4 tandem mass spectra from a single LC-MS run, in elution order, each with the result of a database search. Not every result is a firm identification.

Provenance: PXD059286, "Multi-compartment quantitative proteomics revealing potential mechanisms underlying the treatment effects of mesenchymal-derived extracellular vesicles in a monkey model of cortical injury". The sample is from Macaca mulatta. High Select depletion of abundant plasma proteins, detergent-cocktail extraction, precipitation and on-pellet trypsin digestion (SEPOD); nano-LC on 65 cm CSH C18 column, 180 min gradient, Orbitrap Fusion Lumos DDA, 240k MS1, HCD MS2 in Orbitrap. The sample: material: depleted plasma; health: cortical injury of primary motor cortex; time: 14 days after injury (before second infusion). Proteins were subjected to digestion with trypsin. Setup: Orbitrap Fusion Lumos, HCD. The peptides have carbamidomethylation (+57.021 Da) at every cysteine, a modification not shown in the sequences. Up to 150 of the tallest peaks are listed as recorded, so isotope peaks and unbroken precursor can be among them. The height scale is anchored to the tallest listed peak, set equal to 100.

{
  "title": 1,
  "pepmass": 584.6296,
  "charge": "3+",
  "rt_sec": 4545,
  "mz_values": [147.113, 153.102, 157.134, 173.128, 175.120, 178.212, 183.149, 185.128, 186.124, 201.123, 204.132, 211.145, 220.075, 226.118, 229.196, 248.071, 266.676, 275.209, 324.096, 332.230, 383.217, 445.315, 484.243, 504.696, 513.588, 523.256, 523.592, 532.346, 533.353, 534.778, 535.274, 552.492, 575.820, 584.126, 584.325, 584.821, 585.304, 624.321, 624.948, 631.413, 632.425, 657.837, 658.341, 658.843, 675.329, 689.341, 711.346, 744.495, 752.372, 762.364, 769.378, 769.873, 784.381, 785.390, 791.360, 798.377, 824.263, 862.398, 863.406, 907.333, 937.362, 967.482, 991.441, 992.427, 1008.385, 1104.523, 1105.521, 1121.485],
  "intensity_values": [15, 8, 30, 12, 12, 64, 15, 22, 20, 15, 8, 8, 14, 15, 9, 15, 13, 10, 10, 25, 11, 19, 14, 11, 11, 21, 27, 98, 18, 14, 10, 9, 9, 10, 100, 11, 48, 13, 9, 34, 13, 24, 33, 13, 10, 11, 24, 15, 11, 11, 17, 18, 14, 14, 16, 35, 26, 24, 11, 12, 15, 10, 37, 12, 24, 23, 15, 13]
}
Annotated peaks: 147.11 [y1], 157.13 [a2], 185.13 [b2], 266.68 [y5²⁺], 275.21 [y2], 332.23 [y3], 445.32 [y4], 523.26 [y14³⁺], 523.59 [y14³⁺ iso1], 532.35 [y5], 533.35 [y5 iso1], 631.41 [y6], 744.50 [y7], 784.38 [y14²⁺], 1008.39 [b9]
Sequences that fit:
1. IAPQLSSEELVSLGKK and an iron(III) ion in place of three protons (+52.911 Da), position not fixed by the fragments | high

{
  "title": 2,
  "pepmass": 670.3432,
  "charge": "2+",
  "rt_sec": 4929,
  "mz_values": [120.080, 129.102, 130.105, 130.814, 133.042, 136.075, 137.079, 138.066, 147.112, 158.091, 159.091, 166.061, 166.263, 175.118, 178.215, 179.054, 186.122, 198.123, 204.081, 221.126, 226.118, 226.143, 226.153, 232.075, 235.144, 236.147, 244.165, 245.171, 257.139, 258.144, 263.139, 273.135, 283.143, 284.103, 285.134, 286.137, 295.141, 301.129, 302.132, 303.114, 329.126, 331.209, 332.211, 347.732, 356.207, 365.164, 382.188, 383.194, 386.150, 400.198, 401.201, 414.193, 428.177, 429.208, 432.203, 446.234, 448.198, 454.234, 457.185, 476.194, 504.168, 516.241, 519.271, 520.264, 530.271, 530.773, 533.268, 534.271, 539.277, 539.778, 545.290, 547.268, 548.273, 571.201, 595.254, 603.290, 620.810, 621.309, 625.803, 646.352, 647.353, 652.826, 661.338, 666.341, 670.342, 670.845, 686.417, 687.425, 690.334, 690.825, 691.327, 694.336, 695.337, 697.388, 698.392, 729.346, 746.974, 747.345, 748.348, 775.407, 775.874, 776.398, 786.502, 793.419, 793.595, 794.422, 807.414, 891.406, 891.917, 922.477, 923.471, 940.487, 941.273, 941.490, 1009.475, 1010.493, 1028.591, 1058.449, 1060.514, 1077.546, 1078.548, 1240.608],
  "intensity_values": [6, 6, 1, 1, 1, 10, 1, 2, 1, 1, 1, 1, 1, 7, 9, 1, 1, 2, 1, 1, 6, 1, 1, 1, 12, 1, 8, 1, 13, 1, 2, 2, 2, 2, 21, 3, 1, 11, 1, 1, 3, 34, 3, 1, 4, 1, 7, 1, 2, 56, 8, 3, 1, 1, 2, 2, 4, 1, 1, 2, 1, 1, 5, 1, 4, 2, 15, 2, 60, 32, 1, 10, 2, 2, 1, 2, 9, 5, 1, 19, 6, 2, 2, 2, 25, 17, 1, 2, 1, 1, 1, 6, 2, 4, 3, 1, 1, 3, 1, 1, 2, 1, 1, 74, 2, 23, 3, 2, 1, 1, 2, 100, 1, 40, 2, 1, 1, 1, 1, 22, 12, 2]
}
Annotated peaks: 120.08 [imm. F], 136.08 [imm. Y], 137.08 [imm. Y iso1], 158.09 [y1-NH3], 175.12 [y1], 235.14 [a2], 236.15 [a2 iso1], 257.14 [int. HF-CO], 258.14 [int. HF-CO iso1], 263.14 [b2], 273.14 [int. YH-CO], 285.13 [int. HF], 286.14 [int. HF iso1], 301.13 [int. YH], 302.13 [int. YH iso1], 331.21 [y3], 332.21 [y3 iso1], 382.19 [b3-H2O], 383.19 [b3-H2O iso1], 400.20 [b3], 401.20 [b3 iso1], 429.21 [y4-NH3], 432.20 [int. HFF], 446.23 [y4], 448.20 [int. YHF], 516.24 [y5-NH3], 519.27 [a4], 530.27 [y9-H2O²⁺], 530.77 [y9-H2O²⁺ iso1], 533.27 [y5], 534.27 [y5 iso1], 539.28 [y9²⁺], 539.78 [y9²⁺ iso1], 545.29 [int. HFFI], 547.27 [b4], 548.27 [b4 iso1], 620.81 [y10²⁺], 621.31 [y10²⁺ iso1], 646.35 [y6], 647.35 [y6 iso1], 661.34 [prec-H2O²⁺], 666.34 [a5], 670.34 [prec²⁺], 670.85 [prec²⁺ iso1], 694.34 [b5], 695.34 [b5 iso1], 775.41 [y7-H2O], 776.40 [y7-NH3], 793.42 [y7], 794.42 [y7 iso1], 807.41 [b6], 922.48 [y8-H2O], 940.49 [y8], 941.49 [y8 iso1], 1009.48 [b8], 1060.51 [y9-NH3], 1077.55 [y9], 1078.55 [y9 iso1], 1240.61 [y10]
Sequences that fit:
1. VYHFFISDGVR | very high
Error: -0.2 ppm

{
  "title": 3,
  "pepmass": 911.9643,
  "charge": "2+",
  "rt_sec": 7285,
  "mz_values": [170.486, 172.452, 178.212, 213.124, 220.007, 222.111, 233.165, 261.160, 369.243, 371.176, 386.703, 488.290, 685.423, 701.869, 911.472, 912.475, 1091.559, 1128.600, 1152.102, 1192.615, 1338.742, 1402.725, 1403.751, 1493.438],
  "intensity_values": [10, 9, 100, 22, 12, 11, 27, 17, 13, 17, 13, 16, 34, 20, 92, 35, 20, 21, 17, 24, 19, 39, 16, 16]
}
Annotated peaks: 233.17 [a2], 261.16 [b2], 371.18 [int. ICP], 685.42 [y6], 701.87 [y12²⁺], 1091.56 [y9], 1192.62 [y10], 1402.73 [y12]
Sequences that fit:
1. FICPLTGMW(diox)PINTLK | very low
2. FICPLTGM(diox)WPINTLK | very low
Too few site-determining ions to place the modification firmly.

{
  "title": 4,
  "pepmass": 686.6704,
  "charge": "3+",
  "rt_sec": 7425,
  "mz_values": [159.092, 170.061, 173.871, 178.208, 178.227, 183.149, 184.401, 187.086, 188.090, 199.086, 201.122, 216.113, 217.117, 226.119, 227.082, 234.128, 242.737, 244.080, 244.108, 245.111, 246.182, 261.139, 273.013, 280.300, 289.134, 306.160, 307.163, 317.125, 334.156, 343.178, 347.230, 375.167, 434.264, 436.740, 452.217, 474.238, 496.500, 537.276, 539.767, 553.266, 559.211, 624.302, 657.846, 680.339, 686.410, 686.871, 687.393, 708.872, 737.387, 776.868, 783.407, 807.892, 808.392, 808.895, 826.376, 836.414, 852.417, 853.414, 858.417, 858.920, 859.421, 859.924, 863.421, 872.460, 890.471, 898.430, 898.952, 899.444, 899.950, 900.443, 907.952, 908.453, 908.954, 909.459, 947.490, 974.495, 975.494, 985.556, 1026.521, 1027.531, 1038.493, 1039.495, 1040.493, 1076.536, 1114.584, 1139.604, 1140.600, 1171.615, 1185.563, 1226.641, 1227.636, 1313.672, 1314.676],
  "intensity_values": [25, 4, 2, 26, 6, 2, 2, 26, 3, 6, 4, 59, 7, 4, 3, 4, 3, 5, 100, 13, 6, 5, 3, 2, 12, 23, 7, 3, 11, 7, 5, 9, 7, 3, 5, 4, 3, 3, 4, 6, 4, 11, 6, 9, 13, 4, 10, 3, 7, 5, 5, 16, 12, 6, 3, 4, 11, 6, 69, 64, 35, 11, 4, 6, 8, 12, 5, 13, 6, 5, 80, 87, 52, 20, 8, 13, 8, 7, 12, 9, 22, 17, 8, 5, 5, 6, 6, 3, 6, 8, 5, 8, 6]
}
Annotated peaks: 159.09 [imm. W], 201.12 [int. VT], 216.11 [a2], 217.12 [a2 iso1], 244.11 [b2], 245.11 [b2 iso1], 246.18 [y2], 343.18 [b3], 347.23 [y3], 375.17 [int. WST], 434.26 [y4], 474.24 [int. WSTV], 783.41 [y6], 807.89 [y14²⁺], 808.39 [y14²⁺ iso1], 808.90 [y14²⁺ iso2], 858.42 [y15²⁺], 858.92 [y15²⁺ iso1], 859.42 [y15²⁺ iso2], 859.92 [y15²⁺ iso3], 898.43 [y7], 898.95 [y16-H2O²⁺], 899.44 [y16-NH3²⁺], 899.95 [y16-NH3²⁺ iso1], 907.95 [y16²⁺], 908.45 [y16²⁺ iso1], 908.95 [y16²⁺ iso2], 909.46 [y16²⁺ iso3], 1026.52 [y8], 1027.53 [y8 iso1], 1139.60 [y9], 1140.60 [y9 iso1], 1226.64 [y10], 1227.64 [y10 iso1], 1313.67 [y11], 1314.68 [y11 iso1]
Sequences that fit:
1. GWVTD(-h2o)GFSSLKDYWSTVK | moderate